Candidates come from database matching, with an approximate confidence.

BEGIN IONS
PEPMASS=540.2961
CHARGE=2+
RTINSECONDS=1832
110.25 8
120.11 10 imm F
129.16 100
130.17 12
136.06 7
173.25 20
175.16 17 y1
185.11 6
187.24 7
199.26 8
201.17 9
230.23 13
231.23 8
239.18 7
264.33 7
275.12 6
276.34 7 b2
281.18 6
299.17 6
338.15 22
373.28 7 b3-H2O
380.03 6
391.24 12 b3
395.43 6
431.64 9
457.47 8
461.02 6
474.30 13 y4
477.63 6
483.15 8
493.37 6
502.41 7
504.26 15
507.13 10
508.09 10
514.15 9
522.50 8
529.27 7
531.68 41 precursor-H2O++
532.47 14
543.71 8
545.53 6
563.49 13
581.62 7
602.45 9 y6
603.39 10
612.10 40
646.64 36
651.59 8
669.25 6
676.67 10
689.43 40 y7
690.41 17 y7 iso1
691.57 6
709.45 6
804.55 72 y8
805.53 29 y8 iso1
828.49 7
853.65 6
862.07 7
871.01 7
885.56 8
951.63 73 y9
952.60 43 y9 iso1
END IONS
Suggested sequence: KFDSGASIVR - 0.99
PTMs: none
Molecular formula: C47H78N14O15
Bond coverage: 6 of 9
Precursor neutral mass: 1078.578 Da
Residues whose order the peaks leave open: G5-A6, S7-V9

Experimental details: Enzyme used for proteolysis: trypsin. Recorded with HCD fragmentation (instrument: Orbitrap Fusion). Fragment masses are of low resolution, good to about 0.5 m/z.